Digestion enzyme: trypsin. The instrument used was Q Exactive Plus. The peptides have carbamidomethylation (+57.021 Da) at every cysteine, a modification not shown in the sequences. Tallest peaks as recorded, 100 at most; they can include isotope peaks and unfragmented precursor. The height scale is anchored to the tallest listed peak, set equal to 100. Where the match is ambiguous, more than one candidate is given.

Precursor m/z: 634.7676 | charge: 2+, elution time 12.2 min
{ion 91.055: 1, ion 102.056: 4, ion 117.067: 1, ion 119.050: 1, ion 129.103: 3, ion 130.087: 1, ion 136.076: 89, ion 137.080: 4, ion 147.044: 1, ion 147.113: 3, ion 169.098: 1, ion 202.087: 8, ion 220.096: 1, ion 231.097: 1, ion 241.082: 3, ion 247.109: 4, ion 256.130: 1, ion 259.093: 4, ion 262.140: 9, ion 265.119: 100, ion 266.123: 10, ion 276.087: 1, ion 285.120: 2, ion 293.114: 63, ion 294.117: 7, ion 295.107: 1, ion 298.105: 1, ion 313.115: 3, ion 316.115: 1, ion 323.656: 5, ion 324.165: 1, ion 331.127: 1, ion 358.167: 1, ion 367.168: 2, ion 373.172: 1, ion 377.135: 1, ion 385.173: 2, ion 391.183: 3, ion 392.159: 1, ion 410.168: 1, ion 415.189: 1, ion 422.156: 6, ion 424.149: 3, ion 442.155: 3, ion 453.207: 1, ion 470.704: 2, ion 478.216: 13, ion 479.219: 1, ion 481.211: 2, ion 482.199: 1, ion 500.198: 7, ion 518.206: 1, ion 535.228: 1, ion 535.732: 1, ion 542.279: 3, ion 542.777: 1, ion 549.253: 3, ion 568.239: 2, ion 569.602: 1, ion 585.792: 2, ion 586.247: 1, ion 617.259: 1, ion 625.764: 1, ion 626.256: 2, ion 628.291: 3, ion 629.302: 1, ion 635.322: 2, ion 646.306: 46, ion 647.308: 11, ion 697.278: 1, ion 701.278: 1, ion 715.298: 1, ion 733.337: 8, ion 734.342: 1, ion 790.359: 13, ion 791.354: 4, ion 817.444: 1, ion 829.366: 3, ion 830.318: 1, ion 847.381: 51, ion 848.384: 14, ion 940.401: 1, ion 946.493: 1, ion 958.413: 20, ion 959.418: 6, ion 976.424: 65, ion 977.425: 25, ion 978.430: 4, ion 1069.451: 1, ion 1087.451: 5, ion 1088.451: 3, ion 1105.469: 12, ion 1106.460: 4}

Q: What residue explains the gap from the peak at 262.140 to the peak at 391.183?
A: The gap amounts to 129.043; the matching residue is glutamate (E) at residue mass 129.043.

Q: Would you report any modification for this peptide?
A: No reportable modification.

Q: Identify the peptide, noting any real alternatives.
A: YEEGGSPASEDK (0.99)

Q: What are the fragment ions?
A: E immonium at 102.056 | y1-H2O at 129.103 | y1-NH3 at 130.087 | Y immonium at 136.076 | Y immonium M+1 at 137.080 | y1 at 147.113 | int(PA) at 169.098 | int(EE-CO) at 231.097 | int(EE-H2O) at 241.082 | int(SPA) at 256.130 | int(EE) at 259.093 | y2 at 262.140 | a2 at 265.119 | a2 M+1 at 266.123 | b2 at 293.114 | b2 M+1 at 294.117 | int(EEG-H2O) at 298.105 | int(EEG) at 316.115 | y6^2 at 323.656 | int(EGGS) at 331.127 | y7-H2O^2 at 358.167 | y7^2 at 367.168 | y3-H2O at 373.172 | int(PASE) at 385.173 | y3 at 391.183 | y9-H2O^2 at 415.189 | b3 at 422.156 | y4 at 478.216 | y4 M+1 at 479.219 | int(PASED) at 500.198 | y5 at 549.253 | prec-H2O^2 at 625.764 | prec-NH3^2 at 626.256 | y6-H2O at 628.291 | y6 at 646.306 | y6 M+1 at 647.308 | y7 at 733.337 | y7 M+1 at 734.342 | y8 at 790.359 | y9-H2O at 829.366 | y9 at 847.381 | y9 M+1 at 848.384 | y10-H2O at 958.413 | y10-H2O M+1 at 959.418 | y10 at 976.424 | y10 M+1 at 977.425 | y10 M+2 at 978.430 | y11-H2O at 1087.451 | y11-H2O M+1 at 1088.451 | y11 at 1105.469

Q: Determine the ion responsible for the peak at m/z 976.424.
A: The identity of the m/z 976.424 peak is y10: the last 10 residues (EGGSPASEDK), charge 1+.